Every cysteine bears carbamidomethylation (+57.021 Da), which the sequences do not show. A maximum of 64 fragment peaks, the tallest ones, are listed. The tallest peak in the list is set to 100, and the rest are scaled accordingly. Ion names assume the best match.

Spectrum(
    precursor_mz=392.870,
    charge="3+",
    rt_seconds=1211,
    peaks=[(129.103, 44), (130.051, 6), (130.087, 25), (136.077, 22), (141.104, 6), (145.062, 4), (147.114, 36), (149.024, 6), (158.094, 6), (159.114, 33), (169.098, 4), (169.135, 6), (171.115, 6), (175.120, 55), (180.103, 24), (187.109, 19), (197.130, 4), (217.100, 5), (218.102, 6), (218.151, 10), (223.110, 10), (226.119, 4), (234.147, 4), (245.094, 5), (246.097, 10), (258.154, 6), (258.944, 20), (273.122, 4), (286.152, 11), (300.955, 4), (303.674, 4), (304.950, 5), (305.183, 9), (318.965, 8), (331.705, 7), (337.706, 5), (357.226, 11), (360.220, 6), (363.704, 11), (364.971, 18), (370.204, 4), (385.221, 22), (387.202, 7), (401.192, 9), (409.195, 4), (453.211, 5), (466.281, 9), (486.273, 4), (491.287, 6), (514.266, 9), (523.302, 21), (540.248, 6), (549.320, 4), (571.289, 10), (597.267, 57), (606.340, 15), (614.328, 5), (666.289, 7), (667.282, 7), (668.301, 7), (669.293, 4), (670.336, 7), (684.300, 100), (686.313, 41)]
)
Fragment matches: 147.114 (y1+ +K), 218.151 (y2+ +A), 305.183 (y3+ +S), 491.287 (y5+ +VS), 286.152 (b2+ +RE), 385.221 (b3+ +V), 514.266 (b4+ +E), 571.289 (b5+ +G), 686.313 (b6+ +D), 129.103 (y1-H2O+), 130.087 (y1-NH3+), 668.301 (b6-H2O+), 669.293 (b6-NH3+), 258.154 (a2+), 357.226 (a3+), 486.273 (a4+)
Suggested sequence: REVEGDVSSAK (secure, 99%)
Mods: none
Monoisotopic mass: 1175.5782 Da
Explained intensity: 30%
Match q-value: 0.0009
Species: Bombyx mori
Observed mass: 1175.588 Da

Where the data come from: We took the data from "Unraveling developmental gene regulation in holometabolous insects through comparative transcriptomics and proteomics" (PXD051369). Organism: Bombyx mori. Recorded for this sample: material: whole animal; time: egg, freshly laid (white); stage: egg. The peptides come from proteins digested with trypsin. MS instrument: Orbitrap Exploris 480 | fragmentation: HCD.